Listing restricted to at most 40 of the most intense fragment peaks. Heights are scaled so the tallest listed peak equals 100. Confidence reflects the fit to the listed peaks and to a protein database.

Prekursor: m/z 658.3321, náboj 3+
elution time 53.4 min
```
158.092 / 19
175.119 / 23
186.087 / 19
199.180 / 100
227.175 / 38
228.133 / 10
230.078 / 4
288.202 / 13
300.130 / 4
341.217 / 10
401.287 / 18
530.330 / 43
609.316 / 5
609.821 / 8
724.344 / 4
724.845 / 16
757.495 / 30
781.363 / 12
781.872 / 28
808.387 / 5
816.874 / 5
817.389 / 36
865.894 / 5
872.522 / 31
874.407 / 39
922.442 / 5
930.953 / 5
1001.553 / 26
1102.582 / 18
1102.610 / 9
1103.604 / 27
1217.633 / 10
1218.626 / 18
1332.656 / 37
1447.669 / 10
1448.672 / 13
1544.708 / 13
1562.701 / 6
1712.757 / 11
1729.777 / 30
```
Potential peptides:
- ILNANDDDTEDVKELLR: 0.99
Formula: C82H137N23O33
Theoretical neutral mass: 1971.9749 Da
Protein: Nephrocystin 3-like N-terminal domain-containing protein (SMACR_04673, A0A8S8ZQF2)
Residues: 649-665
Protein's organism: Sordaria macrospora
Measured neutral mass: 1971.974 Da
Residues the ladder does not order: V12-K13
Assigned peaks:
y_1	175.119
y_2	288.202
y_3	401.287
y_4	530.330
y_6	757.495
y_7	872.522
y_8	1001.553
y_9	1102.610
y_10	1217.633
y_10++	609.316
y_11	1332.656
y_12	1447.669
y_12++	724.344
y_13++	781.363
y_14++	816.874
b_2	227.175
b_3	341.217
y_1-NH3	158.092
y_13-NH3	1544.708
y_14-NH3++	808.387
y_15-NH3	1729.777
a_2	199.180
internal-NA	186.087
internal-LN	228.133
internal-ND	230.078
internal-NAN	300.130
y_12 13C	1448.672

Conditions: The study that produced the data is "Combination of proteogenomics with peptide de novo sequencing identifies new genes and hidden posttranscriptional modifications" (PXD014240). The sample under study is from Sordaria macrospora. The sample: strain: R19027 (wild type); genotype: wild type; genome: PRJNA391581; material: mycelium; time: 7 days; medium: BMM liquid medium; method: trypsin digestion, pH 8. enzyme=trypsin.